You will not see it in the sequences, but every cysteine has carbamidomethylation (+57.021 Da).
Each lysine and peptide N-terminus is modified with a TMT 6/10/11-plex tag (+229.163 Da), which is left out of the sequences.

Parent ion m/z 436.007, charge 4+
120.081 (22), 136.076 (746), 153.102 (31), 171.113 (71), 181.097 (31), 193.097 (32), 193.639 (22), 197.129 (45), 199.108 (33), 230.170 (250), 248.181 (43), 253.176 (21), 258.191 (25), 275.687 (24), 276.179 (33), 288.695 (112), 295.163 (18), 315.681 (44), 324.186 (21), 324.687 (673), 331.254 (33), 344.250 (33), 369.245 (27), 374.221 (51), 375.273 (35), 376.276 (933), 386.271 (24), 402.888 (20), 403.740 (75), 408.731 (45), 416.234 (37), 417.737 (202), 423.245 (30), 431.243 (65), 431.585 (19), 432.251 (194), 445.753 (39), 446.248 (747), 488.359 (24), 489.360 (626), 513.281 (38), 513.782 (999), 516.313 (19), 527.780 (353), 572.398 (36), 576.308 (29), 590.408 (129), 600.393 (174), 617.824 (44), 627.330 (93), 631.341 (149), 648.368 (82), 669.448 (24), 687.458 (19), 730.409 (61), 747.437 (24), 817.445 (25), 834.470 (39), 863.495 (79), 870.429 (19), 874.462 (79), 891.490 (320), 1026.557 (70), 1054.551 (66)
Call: RFDVSGYPTLK (prob. 50%); RFDVSGYPTIK (prob. 50%)
These differ only by I and L, which have the same mass.
Neutral mass: 1739.999 Da
Peak labels, assuming the first: 120.081 -> immonium F, 136.076 -> immonium Y, 171.113 -> int. PT-28, 181.097 -> int. PT-18, 193.639 -> b(1)^2, 199.108 -> int. PT, 230.170 -> whole tag, 315.681 -> b(3)-18^2, 324.687 -> b(3)^2, 374.221 -> b(4)^2, 376.276 -> y(1), 386.271 -> b(1), 408.731 -> b(5)-18^2, 417.737 -> b(5)^2, 446.248 -> b(6)^2, 489.360 -> y(2), 516.313 -> b(2)-17, 527.780 -> b(7)^2, 572.398 -> y(3)-18, 576.308 -> b(8)^2, 590.408 -> y(3), 617.824 -> b(9)-18^2, 631.341 -> b(3)-17, 648.368 -> b(3), 669.448 -> y(4)-18, 687.458 -> y(4), 730.409 -> b(4)-17, 747.437 -> b(4), 817.445 -> b(5)-17, 834.470 -> b(5), 863.495 -> a(6), 874.462 -> b(6)-17, 891.490 -> b(6), 1026.557 -> a(7), 1054.551 -> b(7)

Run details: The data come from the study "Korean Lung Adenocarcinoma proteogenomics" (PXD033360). Derived from Homo sapiens. Experimental condition: material: lung tissue; clinical group: never-smoker lung adenocarcinoma without EGFR or ALK alteration; extract: tryptic peptides, high-pH reversed-phase fraction, global proteome; fraction: 19. Proteins were cut into peptides with trypsin. The instrument was Q Exactive, and the fragmentation method was HCD.